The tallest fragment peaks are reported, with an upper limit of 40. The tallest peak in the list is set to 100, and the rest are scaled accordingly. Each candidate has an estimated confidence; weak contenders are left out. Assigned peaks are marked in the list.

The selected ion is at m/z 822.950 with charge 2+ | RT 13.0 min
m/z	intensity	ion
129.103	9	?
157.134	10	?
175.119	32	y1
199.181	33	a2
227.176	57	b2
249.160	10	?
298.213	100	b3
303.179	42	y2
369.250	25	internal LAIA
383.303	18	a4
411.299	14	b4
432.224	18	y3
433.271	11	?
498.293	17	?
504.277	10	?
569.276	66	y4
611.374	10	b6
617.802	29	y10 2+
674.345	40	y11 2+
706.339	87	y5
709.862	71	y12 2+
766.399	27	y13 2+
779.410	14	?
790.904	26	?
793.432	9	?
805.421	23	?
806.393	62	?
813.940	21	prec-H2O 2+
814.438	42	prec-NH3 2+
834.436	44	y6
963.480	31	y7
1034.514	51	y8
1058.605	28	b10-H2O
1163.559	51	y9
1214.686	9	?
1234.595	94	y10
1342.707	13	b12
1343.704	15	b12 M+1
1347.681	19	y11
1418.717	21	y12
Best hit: LLAIAEAEKHHEQR
Chance of being right: 99%
PTMs: none | Intensity explained: 84% | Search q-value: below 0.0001 | Protein match: Rubrerythrin (MMP0633, Q6LZJ4) | Residues: 123-136 | Species: Methanococcus maripaludis | Neutral mass: 1643.885 Da | Order taken from the database: none

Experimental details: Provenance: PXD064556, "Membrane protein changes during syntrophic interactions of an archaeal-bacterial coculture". Species listed for the study: Nitratidesulfovibrio vulgaris str. Hildenborough and Methanococcus maripaludis S2. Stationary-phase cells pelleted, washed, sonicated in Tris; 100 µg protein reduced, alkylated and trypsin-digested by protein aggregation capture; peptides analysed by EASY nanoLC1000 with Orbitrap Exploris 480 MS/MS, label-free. Recorded for this sample: treatment: monoculture; material: whole cells; medium: CCMA medium, anaerobic, 37 °C; time: stationary phase. The digestion used trypsin. Mass spectrometer: Orbitrap Exploris 480. Fragmentation method: HCD.